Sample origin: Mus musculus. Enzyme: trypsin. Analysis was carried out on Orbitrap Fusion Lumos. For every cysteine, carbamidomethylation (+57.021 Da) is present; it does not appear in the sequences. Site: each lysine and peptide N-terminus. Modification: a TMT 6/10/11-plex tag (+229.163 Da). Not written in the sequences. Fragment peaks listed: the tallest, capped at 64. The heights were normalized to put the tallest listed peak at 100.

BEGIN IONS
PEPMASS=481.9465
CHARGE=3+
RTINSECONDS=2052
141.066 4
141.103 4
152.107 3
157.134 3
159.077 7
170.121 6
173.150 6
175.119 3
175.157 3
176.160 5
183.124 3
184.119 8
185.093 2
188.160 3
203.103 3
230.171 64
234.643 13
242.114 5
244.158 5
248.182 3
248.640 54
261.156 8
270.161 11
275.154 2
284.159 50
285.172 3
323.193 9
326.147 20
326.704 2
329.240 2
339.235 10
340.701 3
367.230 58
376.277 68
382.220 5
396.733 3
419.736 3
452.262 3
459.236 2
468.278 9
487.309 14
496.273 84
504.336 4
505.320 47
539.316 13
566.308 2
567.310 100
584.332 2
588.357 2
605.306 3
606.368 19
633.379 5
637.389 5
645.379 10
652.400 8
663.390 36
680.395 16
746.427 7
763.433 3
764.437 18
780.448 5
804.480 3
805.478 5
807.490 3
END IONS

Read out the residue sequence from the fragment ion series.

In neutral form, the 3+ precursor at m/z 481.9465 has a mass of 1442.818 Da.

The y series is read from the C-terminus and starts from water plus a proton (19.018):
y1 376.277: +357.259 = K(+229.16)
y2 505.320: +129.043 = E
y3 606.368: +101.048 = T
y4 663.390: +57.022 = G
y5 764.437: +101.047 = T
Going from the last y ion to the whole peptide (MH+): 679.39 = an unread stretch

b series, N-terminal end first, starting from the mass of a proton (1.007):
b1 367.230: +366.223 = H with the terminal +229.16
b2 496.273: +129.043 = E
b3 567.310: +71.037 = A
b4 680.395: +113.085 = L/I

For the matched peptide, HEALTGTEK, the calculated mass is 1442.813 Da. These steps cannot tell L from I.

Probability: 99%
Marked peaks:
ion	m/z
int. TG-H2O	141.066
int. TG	159.077
b1^2	184.119
intact tag	230.171
y2-H2O^2	244.158
b2^2	248.640
b3-H2O^2	275.154
b3^2	284.159
y4-H2O^2	323.193
a1	339.235
b4^2	340.701
b1	367.230
y1	376.277
b5-H2O^2	382.220
b6^2	419.736
a2	468.278
y2-H2O	487.309
b2	496.273
y2	505.320
a3	539.316
b3	567.310
y3-H2O	588.357
y3	606.368
y4-H2O	645.379
a4	652.400
y4	663.390
b4	680.395
y5-H2O	746.427
b5-H2O	763.433
y5	764.437